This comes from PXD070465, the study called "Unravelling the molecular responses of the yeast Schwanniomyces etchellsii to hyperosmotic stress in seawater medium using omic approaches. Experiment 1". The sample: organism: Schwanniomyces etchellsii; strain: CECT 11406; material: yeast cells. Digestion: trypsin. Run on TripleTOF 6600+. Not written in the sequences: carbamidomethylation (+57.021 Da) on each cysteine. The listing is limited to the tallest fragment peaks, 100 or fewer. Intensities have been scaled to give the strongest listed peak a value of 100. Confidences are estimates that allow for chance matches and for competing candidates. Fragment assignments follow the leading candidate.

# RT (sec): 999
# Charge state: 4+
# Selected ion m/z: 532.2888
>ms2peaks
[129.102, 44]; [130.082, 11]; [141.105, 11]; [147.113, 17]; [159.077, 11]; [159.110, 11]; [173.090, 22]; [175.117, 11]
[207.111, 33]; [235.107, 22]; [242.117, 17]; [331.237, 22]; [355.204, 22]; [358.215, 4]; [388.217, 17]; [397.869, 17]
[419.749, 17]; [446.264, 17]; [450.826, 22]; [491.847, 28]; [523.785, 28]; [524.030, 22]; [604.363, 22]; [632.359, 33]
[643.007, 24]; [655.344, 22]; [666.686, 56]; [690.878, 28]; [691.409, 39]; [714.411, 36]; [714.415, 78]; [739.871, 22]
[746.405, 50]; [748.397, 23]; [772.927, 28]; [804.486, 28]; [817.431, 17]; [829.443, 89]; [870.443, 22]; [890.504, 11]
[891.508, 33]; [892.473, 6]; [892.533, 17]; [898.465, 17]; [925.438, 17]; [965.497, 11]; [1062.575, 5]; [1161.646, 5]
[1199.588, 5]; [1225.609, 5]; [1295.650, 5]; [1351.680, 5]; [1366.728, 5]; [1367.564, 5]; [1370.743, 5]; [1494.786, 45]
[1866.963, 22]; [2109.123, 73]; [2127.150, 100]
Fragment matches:
147.11 → y1 +K
331.24 → y3 +AI
446.26 → y4 +D
632.36 → y6 +VS
746.41 → y7 +N
817.43 → y8 +A
772.93 → y14²⁺
643.01 → y18³⁺
666.69 → y19³⁺ +A
388.22 → b11³⁺
655.34 → b12²⁺ +F
690.88 → b13²⁺ +A
1494.79 → b14 +N
898.47 → b17²⁺ +VSD
1866.96 → b18 +A
129.10 → y1-H2O
523.79 → y10-NH3²⁺
Assignment: KAGSTHLDRPVFANVSDAIK (confident)
Mods: none
Precursor error: -0.9 ppm
Backbone bonds with an ion: 11 of 19
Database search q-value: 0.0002
Neutral mass: 2125.126 Da
Order not shown by the fragments: G3-H6, L7-V11, V15-S16